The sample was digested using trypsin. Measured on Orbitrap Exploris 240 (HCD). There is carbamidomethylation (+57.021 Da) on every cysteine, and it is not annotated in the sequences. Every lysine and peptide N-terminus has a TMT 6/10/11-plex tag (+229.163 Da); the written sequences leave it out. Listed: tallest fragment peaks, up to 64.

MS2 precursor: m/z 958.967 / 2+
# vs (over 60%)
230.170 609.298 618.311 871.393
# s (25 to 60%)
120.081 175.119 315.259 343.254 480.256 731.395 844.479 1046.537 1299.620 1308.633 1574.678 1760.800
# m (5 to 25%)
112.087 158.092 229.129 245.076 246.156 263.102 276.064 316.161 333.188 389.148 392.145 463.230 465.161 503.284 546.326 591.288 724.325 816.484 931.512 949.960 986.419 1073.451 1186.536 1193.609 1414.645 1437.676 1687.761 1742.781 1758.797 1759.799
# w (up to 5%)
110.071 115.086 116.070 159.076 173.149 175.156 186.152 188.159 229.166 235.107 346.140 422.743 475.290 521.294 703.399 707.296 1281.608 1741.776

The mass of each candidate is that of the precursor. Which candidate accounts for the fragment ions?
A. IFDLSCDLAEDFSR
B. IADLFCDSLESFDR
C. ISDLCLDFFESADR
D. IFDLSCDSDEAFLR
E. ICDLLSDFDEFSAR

ICDLLSDFDEFSAR (E). Matches among the b and y ions: 6 for A, 4 for B, 10 for C, 4 for D and 23 for E.

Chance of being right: 0.99
Explained peaks:
112.087,imm. R-NH3
120.081,imm. F
158.092,y1-NH3
159.076,internal SA
175.119,y1
229.129,y2-NH3
230.170,whole tag
235.107,internal FS
245.076,internal DE
246.156,y2
263.102,internal DF
276.064,internal CD
315.259,a1
316.161,y3-NH3
333.188,y3
343.254,b1
389.148,internal CDL
392.145,internal FDE
463.230,y4-NH3
465.161,internal SDFD
475.290,a2
480.256,y4
503.284,b2
591.288,y5-H2O
609.298,y5
618.311,b3
703.399,a4
707.296,y6-NH3
724.325,y6
731.395,b4
816.484,a5
844.479,b5
871.393,y7
931.512,b6
949.960,prec-H2O^2+
986.419,y8
1046.537,b7
1073.451,y9
1186.536,y10
1193.609,b8
1281.608,y11-H2O
1299.620,y11
1308.633,b9
1414.645,y12
1437.676,b10
1574.678,y13